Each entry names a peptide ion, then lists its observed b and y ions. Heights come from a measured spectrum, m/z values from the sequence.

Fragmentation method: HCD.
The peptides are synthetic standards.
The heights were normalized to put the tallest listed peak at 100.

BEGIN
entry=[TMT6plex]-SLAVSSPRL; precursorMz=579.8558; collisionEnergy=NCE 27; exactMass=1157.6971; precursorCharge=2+
317.202[36%] b1
385.256[15%] y3
430.286[31%] b2
472.288[10%] y4
501.323[30%] b3
514.309[100%] b8²⁺
559.320[21%] y5
600.392[52%] b4
658.388[24%] y6
687.424[24%] b5
729.425[32%] y7
774.456[55%] b6
842.509[25%] y8
END

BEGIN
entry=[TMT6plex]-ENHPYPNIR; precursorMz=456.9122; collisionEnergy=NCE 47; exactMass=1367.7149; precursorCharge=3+
175.119[40%] y1
250.153[3%] y4²⁺
288.203[9%] y2
305.661[6%] b3²⁺
359.213[85%] b1
402.246[11%] y3
473.256[100%] b2
499.299[84%] y4
610.315[21%] b3
662.362[14%] y5
759.415[12%] y6
END

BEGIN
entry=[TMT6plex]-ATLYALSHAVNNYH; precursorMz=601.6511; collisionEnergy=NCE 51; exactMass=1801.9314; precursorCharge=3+
156.077[100%] y1
301.207[31%] b1
319.140[10%] y2
402.255[66%] b2
433.183[2%] y3
515.339[73%] b3
543.811[1%] b8²⁺
547.226[2%] y4
678.402[50%] b4
749.440[34%] b5
862.524[10%] b6
949.556[8%] b7
END

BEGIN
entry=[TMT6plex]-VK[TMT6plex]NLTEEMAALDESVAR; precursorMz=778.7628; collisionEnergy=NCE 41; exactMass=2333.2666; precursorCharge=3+
175.119[98%] y1
246.156[16%] y2
329.239[35%] b1
343.752[17%] b2²⁺
400.773[48%] b3²⁺
432.257[43%] y4
457.315[32%] b4²⁺
507.839[34%] b5²⁺
561.299[91%] y5
572.361[60%] b6²⁺
636.882[100%] b7²⁺
676.326[18%] y6
686.497[7%] b2
702.402[30%] b8²⁺
737.921[16%] b9²⁺
773.439[4%] b10²⁺
789.410[11%] y7
800.539[17%] b3
860.447[12%] y8
887.495[2%] b12²⁺
931.484[17%] y9
1014.671[4%] b5
1062.525[12%] y10
1143.714[6%] b6
1191.567[6%] y11
1272.756[6%] b7
1320.610[3%] y12
1421.658[3%] y13
1534.742[1%] y14
1648.785[1%] y15
END

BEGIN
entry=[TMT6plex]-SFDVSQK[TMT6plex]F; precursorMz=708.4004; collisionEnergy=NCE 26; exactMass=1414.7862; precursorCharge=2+
317.202[17%] b1
464.271[11%] b2
523.344[14%] y2
579.298[100%] b3
625.861[60%] b7²⁺
651.403[10%] y3
678.366[21%] b4
738.435[28%] y4
765.398[9%] b5
837.503[60%] y5
893.457[7%] b6
952.530[9%] y6
1099.599[10%] y7
END

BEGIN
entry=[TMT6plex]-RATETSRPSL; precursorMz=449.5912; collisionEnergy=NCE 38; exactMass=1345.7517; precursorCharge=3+
132.102[30%] y1
193.639[39%] b1²⁺
219.134[13%] y2
229.158[9%] b2²⁺
279.682[9%] b3²⁺
316.187[48%] y3
344.203[35%] b4²⁺
394.727[35%] b5²⁺
438.243[43%] b6²⁺
472.288[13%] y4
516.293[13%] b7²⁺
559.320[74%] y5
660.367[100%] y6
789.410[35%] y7
875.478[9%] b6
890.458[9%] y8
961.495[9%] y9
END

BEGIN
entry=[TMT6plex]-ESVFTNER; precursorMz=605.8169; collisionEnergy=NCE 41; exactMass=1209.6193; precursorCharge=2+
175.119[100%] y1
304.162[11%] y2
359.213[36%] b1
418.204[8%] y3
446.245[62%] b2
519.252[12%] y4
545.313[96%] b3
666.321[17%] y5
692.382[54%] b4
765.389[12%] y6
793.429[22%] b5
852.421[41%] y7
907.472[14%] b6
END

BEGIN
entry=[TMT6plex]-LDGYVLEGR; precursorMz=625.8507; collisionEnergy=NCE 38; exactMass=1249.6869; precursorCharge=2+
175.119[32%] y1
232.140[100%] y2
343.254[21%] b1
361.183[7%] y3
458.281[52%] b2
474.267[9%] y4
515.303[12%] b3
573.336[5%] y5
678.366[62%] b4
736.399[4%] y6
777.434[68%] b5
793.420[82%] y7
890.518[24%] b6
908.447[23%] y8
1019.561[20%] b7
END

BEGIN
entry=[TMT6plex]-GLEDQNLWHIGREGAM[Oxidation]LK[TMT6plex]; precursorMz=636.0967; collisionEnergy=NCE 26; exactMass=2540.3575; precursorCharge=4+
452.926[25%] y10³⁺
553.813[50%] y8²⁺
610.355[50%] y9²⁺
633.347[25%] y14³⁺
661.838[25%] b9²⁺
678.885[100%] y10²⁺
771.924[50%] y11²⁺
END

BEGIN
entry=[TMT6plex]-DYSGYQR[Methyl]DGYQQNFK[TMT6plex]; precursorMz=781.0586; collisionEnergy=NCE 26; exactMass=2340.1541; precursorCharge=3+
345.197[26%] b1
376.276[20%] y1
383.226[2%] y4²⁺
447.256[3%] y5²⁺
508.260[7%] b2
523.344[12%] y2
557.280[10%] b7²⁺
595.292[6%] b3
614.793[100%] b8²⁺
637.387[11%] y3
643.304[3%] b9²⁺
652.314[6%] b4
699.870[4%] y9²⁺
724.836[5%] b10²⁺
763.899[4%] y10²⁺
765.446[12%] y4
788.865[11%] b11²⁺
815.377[10%] b5
852.894[8%] b12²⁺
873.942[7%] y12²⁺
893.504[5%] y5
909.916[9%] b13²⁺
917.458[9%] y13²⁺
943.436[8%] b6
983.450[4%] b14²⁺
998.989[21%] y14²⁺
1113.589[23%] y7
1228.616[5%] y8
END

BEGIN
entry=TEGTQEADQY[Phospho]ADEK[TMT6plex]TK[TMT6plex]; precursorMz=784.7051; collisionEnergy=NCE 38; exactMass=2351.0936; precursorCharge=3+
231.098[95%] b2
288.119[32%] b3
376.276[37%] y1
389.167[16%] b4
417.794[34%] y3²⁺
477.323[27%] y2
482.316[100%] y4²⁺
539.829[41%] y5²⁺
575.348[64%] y6²⁺
646.268[5%] b6
696.862[49%] y7²⁺
760.892[13%] y8²⁺
818.405[68%] y9²⁺
834.581[8%] y3
853.924[77%] y10²⁺
918.445[15%] y11²⁺
963.624[9%] y4
1061.509[10%] y14²⁺
1078.651[9%] y5
1149.688[11%] y6
END

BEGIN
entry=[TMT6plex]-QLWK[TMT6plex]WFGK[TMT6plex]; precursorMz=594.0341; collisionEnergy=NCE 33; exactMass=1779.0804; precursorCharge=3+
358.229[64%] b1
376.276[14%] y1
433.297[53%] y2
471.313[42%] b2
507.829[81%] b4²⁺
562.355[39%] y5²⁺
580.366[54%] y3
600.868[65%] b5²⁺
655.395[79%] y6²⁺
657.392[18%] b3
674.403[46%] b6²⁺
702.913[8%] b7²⁺
711.937[100%] y7²⁺
766.445[47%] y4
END

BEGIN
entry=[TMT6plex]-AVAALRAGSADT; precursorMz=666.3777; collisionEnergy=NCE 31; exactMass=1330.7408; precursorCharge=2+
120.066[1%] y1
235.092[3%] y2
301.207[20%] b1
400.276[13%] b2
406.271[8%] b6²⁺
441.790[2%] b7²⁺
470.301[1%] b8²⁺
471.313[6%] b3
513.817[3%] b9²⁺
521.220[1%] y6
542.350[10%] b4
549.335[4%] b10²⁺
606.849[100%] b11²⁺
655.434[6%] b5
677.321[1%] y7
790.405[1%] y8
861.442[3%] y9
932.480[6%] y10
1031.548[5%] y11
END

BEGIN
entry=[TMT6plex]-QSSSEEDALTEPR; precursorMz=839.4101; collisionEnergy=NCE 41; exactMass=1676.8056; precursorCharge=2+
175.119[24%] y1
272.172[100%] y2
358.229[24%] b1
401.214[3%] y3
445.261[9%] b2
502.262[4%] y4
532.293[7%] b3
615.346[2%] y5
619.325[8%] b4
686.383[37%] y6
748.367[12%] b5
801.410[4%] y7
877.410[6%] b6
930.453[3%] y8
992.437[29%] b7
1063.474[13%] b8
1146.527[2%] y10
1176.558[3%] b9
1233.559[2%] y11
1277.606[2%] b10
1320.591[4%] y12
1503.701[1%] b12
END